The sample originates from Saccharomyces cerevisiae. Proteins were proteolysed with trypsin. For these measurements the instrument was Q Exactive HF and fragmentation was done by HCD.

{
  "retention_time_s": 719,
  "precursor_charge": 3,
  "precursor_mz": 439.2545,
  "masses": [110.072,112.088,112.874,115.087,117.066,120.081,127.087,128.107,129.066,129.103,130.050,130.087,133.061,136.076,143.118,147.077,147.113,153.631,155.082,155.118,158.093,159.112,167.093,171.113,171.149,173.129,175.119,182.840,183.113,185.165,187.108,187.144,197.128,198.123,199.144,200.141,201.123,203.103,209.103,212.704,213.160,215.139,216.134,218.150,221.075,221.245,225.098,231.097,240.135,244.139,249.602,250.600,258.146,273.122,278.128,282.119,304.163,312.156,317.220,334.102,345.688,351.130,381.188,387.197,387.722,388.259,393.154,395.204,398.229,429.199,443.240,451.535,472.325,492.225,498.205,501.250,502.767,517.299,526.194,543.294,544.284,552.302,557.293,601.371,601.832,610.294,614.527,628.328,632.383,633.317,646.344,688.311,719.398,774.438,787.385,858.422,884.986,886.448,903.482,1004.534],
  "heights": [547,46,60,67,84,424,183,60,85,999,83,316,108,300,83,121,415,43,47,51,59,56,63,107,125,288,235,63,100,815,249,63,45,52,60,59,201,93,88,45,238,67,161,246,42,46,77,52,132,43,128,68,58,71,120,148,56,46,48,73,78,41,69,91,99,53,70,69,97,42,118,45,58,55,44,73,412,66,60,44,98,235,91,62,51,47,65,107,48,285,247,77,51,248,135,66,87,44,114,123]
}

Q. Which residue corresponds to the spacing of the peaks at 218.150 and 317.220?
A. Observed 99.070, residue mass 99.068, matched to valine (V).

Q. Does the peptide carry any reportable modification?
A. The answer is no.

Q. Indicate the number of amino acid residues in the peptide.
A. It has 12 residues.

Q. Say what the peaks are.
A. 129.103 -> y1-H2O, 130.087 -> y1-NH3, 147.113 -> y1, 159.112 -> y3²⁺, 185.165 -> a2, 200.141 -> y2-H2O, 201.123 -> y2-NH3, 213.160 -> b2, 218.150 -> y2, 317.220 -> y3, 387.722 -> y7²⁺, 388.259 -> y4, 429.199 -> internal EEAV, 443.240 -> y8-H2O²⁺, 502.767 -> y9²⁺, 517.299 -> y5, 543.294 -> y10-H2O²⁺, 552.302 -> y10²⁺, 601.832 -> y11²⁺, 628.328 -> y6-H2O, 646.344 -> y6, 774.438 -> y7, 886.448 -> y8-NH3, 903.482 -> y8, 1004.534 -> y9

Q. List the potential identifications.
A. LVVTEKEEAVAK
Match confidence: 99%

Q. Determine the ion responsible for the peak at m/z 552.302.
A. Ion y10²⁺ is the peak at m/z 552.302: the last 10 residues (VTEKEEAVAK), charge 2+.

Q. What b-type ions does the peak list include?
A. b2.